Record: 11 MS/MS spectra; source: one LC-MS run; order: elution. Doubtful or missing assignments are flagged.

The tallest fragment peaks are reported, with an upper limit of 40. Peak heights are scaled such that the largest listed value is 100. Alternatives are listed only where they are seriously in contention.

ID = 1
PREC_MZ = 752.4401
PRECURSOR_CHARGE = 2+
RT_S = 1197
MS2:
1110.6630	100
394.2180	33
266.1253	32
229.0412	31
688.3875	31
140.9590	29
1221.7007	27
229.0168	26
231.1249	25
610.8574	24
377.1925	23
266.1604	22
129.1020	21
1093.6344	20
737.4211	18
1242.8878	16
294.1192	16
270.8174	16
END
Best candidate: KHQPGGGKVQIINK [possible, 60%]
Labelled peaks: 129.1020 = y1-H2O; 266.1253 = internal-HQ; 266.1604 = b2; 377.1925 = b3-NH3; 394.2180 = b3; 688.3875 = y13++; 1093.6344 = y11-NH3; 1110.6630 = y11; 1221.7007 = y12-NH3

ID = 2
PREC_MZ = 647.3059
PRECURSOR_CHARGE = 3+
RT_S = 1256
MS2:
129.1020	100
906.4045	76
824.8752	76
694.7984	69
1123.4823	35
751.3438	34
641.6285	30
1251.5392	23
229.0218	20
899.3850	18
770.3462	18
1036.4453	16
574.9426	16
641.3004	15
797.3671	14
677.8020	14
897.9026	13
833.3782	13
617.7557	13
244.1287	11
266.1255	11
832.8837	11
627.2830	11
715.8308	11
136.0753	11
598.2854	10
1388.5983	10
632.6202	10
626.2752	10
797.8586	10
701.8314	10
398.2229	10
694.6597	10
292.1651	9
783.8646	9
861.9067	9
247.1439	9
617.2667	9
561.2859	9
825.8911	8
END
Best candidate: KYFLHQSHEEREHAE [confident, 99%]
PTMs: none
Monoisotopic mass: 1938.8973 Da
Precursor mass error: -0.7 ppm
Labelled peaks: 136.0753 = imm(Y); 266.1255 = internal-HQ; 292.1651 = b2; 561.2859 = internal-YFLH; 617.2667 = y10-H2O++; 617.7557 = y10-NH3++; 626.2752 = y10++; 641.3004 = y5; 641.6285 = precursor-NH3+++; 694.7984 = y11++; 751.3438 = y12++; 770.3462 = y6; 783.8646 = b12-H2O++; 824.8752 = y13++; 897.9026 = y14-NH3++; 899.3850 = y7; 906.4045 = y14++; 1036.4453 = y8; 1123.4823 = y9; 1251.5392 = y10; 1388.5983 = y11

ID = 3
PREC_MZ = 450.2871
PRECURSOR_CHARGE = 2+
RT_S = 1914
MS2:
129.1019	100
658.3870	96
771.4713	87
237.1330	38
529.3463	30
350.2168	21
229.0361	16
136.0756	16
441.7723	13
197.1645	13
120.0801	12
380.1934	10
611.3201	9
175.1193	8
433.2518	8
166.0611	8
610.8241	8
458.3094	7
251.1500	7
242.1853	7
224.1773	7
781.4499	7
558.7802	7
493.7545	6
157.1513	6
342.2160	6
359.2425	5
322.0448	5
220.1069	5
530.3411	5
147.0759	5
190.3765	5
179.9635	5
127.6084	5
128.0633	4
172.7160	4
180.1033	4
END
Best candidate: KLEAVALR [likely, 80%] / KLEAVLRA [unlikely, 15%]
The evidence is split between these peptides.
Labelled peaks under the best match: 175.1193 = y1; 224.1773 = b2-H2O; 242.1853 = b2; 342.2160 = y3-NH3; 359.2425 = y3; 441.7723 = precursor-NH3++; 458.3094 = y4; 529.3463 = y5; 658.3870 = y6; 771.4713 = y7

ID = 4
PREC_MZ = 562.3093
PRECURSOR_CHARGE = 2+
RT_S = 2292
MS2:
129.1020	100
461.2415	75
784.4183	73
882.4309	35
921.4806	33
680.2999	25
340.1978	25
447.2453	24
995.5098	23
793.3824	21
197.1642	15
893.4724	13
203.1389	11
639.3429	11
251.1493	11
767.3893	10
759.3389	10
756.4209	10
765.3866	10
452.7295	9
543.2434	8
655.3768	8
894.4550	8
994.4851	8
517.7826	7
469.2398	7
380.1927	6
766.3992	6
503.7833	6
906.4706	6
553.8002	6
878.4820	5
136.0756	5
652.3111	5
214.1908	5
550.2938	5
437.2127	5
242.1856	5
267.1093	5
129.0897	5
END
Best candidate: KINEGLEHLA [confident, 99%]
PTMs: none
Monoisotopic mass: 1122.6033 Da
Precursor mass error: +0.6 ppm
Labelled peaks: 203.1389 = y2; 214.1908 = a2; 242.1856 = b2; 251.1493 = internal-HL; 267.1093 = internal-EH; 340.1978 = y3; 380.1927 = internal-LEH; 437.2127 = internal-GLEH; 452.7295 = b8-NH3++; 461.2415 = b8++; 469.2398 = y4; 517.7826 = b9++; 553.8002 = precursor-NH3++; 639.3429 = y6; 655.3768 = b6; 756.4209 = a7; 767.3893 = b7-NH3; 784.4183 = b7; 882.4309 = y8; 921.4806 = b8; 995.5098 = y9

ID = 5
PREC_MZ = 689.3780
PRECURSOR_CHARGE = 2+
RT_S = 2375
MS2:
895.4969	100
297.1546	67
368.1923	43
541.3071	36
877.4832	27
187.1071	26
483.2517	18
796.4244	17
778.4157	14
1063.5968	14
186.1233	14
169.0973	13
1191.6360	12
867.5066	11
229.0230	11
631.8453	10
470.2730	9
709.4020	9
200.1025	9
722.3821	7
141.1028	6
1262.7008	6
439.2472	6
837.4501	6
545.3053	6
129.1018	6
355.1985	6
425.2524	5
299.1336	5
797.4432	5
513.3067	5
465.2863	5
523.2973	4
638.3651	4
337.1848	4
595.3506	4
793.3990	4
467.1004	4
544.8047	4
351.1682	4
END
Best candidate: KAQAAAPASVPAQAP [confident, 99%]
PTMs: none
Monoisotopic mass: 1376.7412 Da
Precursor mass error: +0.2 ppm
Labelled peaks: 169.0973 = y2-H2O; 187.1071 = y2; 200.1025 = internal-AQ; 297.1546 = y3-H2O; 355.1985 = b8++; 368.1923 = y4-H2O; 439.2472 = b10-H2O++; 470.2730 = b5; 483.2517 = y5; 523.2973 = b6-H2O; 541.3071 = b6; 631.8453 = b14++; 638.3651 = b7; 709.4020 = b8; 722.3821 = y8-H2O; 778.4157 = b9-H2O; 796.4244 = b9; 837.4501 = y9; 867.5066 = a10; 877.4832 = b10-H2O; 895.4969 = b10; 1063.5968 = b12; 1191.6360 = b13; 1262.7008 = b14

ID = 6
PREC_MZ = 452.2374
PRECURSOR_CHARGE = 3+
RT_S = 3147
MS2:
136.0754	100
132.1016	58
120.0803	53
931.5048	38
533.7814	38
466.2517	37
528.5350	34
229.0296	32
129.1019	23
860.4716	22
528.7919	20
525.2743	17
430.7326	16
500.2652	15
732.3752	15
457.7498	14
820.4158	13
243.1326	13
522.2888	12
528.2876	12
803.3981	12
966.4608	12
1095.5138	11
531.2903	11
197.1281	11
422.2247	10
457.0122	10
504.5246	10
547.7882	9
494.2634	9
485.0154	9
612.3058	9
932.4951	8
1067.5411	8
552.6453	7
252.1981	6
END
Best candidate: KPSRLYDAYEL [probable, 90%]
PTMs: none
Monoisotopic mass: 1353.6929 Da
Precursor mass error: -1.8 ppm
Labelled peaks: 132.1016 = y1; 136.0754 = imm(Y); 243.1326 = y2-H2O; 422.2247 = b7-NH3++; 430.7326 = b7++; 466.2517 = b8++; 547.7882 = b9++; 612.3058 = b10++; 860.4716 = b7; 931.5048 = b8

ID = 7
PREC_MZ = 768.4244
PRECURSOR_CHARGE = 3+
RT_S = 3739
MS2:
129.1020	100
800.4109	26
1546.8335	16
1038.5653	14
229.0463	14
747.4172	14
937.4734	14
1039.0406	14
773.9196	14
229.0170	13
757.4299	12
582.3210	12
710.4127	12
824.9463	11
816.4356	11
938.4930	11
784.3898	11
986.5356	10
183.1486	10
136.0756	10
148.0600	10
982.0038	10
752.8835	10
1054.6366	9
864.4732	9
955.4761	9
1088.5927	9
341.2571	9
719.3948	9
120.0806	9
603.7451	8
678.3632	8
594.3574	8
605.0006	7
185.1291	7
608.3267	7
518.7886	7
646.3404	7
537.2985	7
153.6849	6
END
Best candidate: KVLSVETPLSIQAHPNKELAE [probable, 90%]
PTMs: none
Monoisotopic mass: 2302.2533 Da
Precursor mass error: -0.8 ppm
Labelled peaks: 148.0600 = y1; 341.2571 = b3; 582.3210 = internal-PNKEL; 773.9196 = y14++; 800.4109 = y7; 937.4734 = y8; 938.4930 = y17++; 982.0038 = y18++; 986.5356 = b18++; 1038.5653 = y19++; 1546.8335 = y14

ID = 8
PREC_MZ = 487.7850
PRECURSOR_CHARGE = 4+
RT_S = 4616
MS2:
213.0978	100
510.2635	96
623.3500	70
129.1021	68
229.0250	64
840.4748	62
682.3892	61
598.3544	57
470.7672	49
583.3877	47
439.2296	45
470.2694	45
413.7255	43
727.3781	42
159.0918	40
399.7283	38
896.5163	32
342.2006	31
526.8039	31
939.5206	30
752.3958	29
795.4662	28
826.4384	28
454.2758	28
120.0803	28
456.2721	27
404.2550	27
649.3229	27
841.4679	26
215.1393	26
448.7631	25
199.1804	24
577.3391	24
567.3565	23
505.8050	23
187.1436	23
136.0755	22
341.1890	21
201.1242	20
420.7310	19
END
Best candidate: KRESPEVLLTLDILKHG [confident, 99%]
PTMs: none
Monoisotopic mass: 1947.1153 Da
Precursor mass error: -2.3 ppm
Labelled peaks: 213.0978 = y2; 341.1890 = y3; 342.2006 = internal-EVL; 413.7255 = b7++; 448.7631 = y8++; 454.2758 = y4; 470.2694 = b8++; 470.7672 = b8++ isotope; 526.8039 = b9++; 567.3565 = y5; 577.3391 = b10++; 682.3892 = y6; 727.3781 = b6; 795.4662 = y7; 826.4384 = b7; 896.5163 = y8; 939.5206 = b8

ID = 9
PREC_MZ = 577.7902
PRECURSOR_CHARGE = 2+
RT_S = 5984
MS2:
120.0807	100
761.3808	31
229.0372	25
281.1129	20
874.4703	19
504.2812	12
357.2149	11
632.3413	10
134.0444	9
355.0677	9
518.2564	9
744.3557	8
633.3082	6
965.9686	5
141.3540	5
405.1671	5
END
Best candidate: KDIFQEIFD [confident, 99%]
PTMs: none
Monoisotopic mass: 1153.5655 Da
Precursor mass error: +0.3 ppm
Labelled peaks: 120.0807 = imm(F); 134.0444 = y1; 281.1129 = y2; 357.2149 = b3; 504.2812 = b4; 518.2564 = internal-IFQE; 632.3413 = b5; 744.3557 = b6-NH3; 761.3808 = b6; 874.4703 = b7

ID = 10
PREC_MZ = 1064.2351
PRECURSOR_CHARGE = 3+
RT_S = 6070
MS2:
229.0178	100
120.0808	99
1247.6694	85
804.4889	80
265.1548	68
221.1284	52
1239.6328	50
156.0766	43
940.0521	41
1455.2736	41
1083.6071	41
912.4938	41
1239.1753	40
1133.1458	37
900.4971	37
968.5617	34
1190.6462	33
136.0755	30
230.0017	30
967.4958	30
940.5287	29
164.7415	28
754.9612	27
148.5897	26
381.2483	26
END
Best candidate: KKNIILEEGKEILVGDVGQTVDDPYATFV [possible, 60%]
Labelled peaks: 120.0808 = imm(F); 136.0755 = imm(Y); 265.1548 = y2; 754.9612 = b13++; 804.4889 = b14++; 940.0521 = b17++; 968.5617 = b8; 1239.1753 = b23-NH3++; 1247.6694 = b23++; 1455.2736 = b27-NH3++

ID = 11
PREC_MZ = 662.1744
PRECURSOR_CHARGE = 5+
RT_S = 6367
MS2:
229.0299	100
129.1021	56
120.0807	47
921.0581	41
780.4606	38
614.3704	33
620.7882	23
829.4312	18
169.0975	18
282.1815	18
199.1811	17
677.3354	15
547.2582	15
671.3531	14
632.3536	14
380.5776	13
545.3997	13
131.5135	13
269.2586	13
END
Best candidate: KKGSQEC(+57.02)FQFILPALPHAIDLLRDAIVKV [possible, 60%]
Labelled peaks: 120.0807 = imm(F); 129.1021 = b2++; 169.0975 = internal-PA; 282.1815 = internal-LPA; 547.2582 = b9++; 614.3704 = y17+++; 620.7882 = b10++; 677.3354 = b11++; 780.4606 = y14++; 921.0581 = y17++

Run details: The biological source of the sample is Homo sapiens. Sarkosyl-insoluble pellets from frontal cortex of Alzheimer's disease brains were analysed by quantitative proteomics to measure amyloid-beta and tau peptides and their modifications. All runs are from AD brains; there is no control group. 1% sarkosyl extraction of frontal cortex, 100,000g pellet, trypsin or Lys-N digestion, stable isotope labelled standards, label-free LC-MS/MS on Orbitrap. Experimental condition: material: frontal cortex; clinical group: Alzheimer's disease. The digest was prepared with Lys-N. Recorded with HCD fragmentation (instrument: Orbitrap Eclipse).